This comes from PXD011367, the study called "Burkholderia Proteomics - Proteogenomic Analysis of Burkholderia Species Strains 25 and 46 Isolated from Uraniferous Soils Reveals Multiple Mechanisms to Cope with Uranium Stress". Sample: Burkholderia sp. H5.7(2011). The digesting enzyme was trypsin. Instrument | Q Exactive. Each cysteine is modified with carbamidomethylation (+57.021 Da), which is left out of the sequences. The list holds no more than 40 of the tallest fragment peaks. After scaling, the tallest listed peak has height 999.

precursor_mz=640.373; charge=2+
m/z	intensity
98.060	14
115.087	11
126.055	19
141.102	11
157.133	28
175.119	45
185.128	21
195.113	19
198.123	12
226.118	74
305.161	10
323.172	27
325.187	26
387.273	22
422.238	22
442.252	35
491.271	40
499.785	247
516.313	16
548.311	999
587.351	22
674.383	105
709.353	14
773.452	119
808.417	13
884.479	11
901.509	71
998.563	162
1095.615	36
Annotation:
- y1 +R, 175.12
- y3 +VL, 387.27
- y4 +E, 516.31
- y5 +A, 587.35
- y6 +S, 674.38
- y7 +V, 773.45
- y8 +Q, 901.51
- y9 +P, 998.56
- y9^2, 499.79
- y10 +P, 1095.62
- y10^2, 548.31
- b2 +LA, 185.13
- y8-NH3, 884.48
- y8-H2O^2, 442.25
- y9-NH3^2, 491.27
- a2, 157.13
- int PP, 195.11
- int PQ-CO, 198.12
- int PQ, 226.12
- int PPQ, 323.17
- int PQV, 325.19
- int PPQV, 422.24
Peptide call: LAPPQVSAEVLR [almost certain]
Formula: C57H98N16O17; Share of listed intensity explained: 96%; Backbone bonds with an ion: 9 of 11; Order not shown by the fragments: L1-A2, V10-L11